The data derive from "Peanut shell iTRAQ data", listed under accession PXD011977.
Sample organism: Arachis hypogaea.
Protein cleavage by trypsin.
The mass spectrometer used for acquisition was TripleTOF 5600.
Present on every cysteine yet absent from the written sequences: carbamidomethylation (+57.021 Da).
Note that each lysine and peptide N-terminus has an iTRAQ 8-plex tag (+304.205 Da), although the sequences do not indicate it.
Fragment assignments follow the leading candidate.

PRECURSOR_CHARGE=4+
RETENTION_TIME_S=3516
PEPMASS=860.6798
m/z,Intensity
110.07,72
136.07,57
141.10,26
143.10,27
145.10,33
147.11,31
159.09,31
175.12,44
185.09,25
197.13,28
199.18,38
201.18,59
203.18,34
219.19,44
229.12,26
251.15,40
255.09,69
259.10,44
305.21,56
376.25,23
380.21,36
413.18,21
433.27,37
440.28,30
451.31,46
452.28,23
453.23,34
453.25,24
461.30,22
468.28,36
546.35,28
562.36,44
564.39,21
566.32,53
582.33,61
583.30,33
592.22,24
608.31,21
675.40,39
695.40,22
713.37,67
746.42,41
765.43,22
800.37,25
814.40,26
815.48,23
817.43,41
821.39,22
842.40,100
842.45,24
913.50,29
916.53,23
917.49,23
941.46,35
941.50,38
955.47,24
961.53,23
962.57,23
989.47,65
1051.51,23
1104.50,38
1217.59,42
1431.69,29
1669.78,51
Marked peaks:
175.12 y1
453.23 y3
566.32 y4
817.43 y6
989.47 y8
1104.50 y9
1217.59 y10
1431.69 y12
468.28 b1
582.33 b2
713.37 b3
842.40 b4
941.46 b5
1669.78 b11
800.37 y6-NH3
440.28 a1
110.07 imm. H
136.07 imm. Y
Possible sequences:
* YNMEVPDSYEHLLLDVIDGDNHLFMR: 0.90
Modified residues: only the fixed ones; Formula: C146[13C]7H231N38[15N]O47S2; Mass error: +10.7 ppm; Intensity explained: 38%; Cleavages seen: 14 of 25; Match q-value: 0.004; Precursor neutral mass: 3438.690 Da; Peptide ends: one end was not made by the enzyme; Order taken from the database: P6-H11, D15-V16, G19-D20, N21-H22, F24-M25